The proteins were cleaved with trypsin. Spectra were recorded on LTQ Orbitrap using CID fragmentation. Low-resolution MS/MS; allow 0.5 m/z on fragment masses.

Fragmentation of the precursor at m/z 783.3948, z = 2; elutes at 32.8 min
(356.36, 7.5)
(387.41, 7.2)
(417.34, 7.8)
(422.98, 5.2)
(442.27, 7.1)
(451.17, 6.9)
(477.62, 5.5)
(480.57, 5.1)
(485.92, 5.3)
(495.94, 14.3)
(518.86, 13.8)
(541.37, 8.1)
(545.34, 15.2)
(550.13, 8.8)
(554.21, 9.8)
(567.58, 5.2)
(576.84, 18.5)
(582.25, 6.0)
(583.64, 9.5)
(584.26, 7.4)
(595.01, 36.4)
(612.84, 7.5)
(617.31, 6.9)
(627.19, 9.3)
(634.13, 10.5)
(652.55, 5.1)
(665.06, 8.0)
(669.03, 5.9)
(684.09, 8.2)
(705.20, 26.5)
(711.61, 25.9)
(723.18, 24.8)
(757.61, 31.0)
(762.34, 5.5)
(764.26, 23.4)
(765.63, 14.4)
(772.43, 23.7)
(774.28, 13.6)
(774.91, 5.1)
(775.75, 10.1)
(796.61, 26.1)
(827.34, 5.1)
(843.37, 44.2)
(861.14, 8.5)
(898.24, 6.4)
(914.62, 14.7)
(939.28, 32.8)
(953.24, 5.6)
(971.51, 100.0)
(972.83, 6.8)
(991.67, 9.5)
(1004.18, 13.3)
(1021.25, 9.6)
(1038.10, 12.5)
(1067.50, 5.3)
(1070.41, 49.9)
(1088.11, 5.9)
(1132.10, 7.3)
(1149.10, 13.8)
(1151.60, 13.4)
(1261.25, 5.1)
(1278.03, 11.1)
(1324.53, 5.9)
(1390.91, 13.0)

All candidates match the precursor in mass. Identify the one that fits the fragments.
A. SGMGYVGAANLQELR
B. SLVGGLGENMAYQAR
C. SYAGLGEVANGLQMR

It is A, SGMGYVGAANLQELR. Count of matched b and y ions: 16 for A, 4 for B and 1 for C.

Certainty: very high, 99%
Ion assignments: y3 417.34 | b5 495.94 | y4 545.34 | b6 595.01 | y11²⁺ 617.31 | b7-H2O 634.13 | b8-H2O 705.20 | y13²⁺ 711.61 | b8 723.18 | y6 772.43 | prec-H2O²⁺ 774.28 | y7 843.37 | y8 914.62 | y9 971.51 | b11 1021.25 | y10 1070.41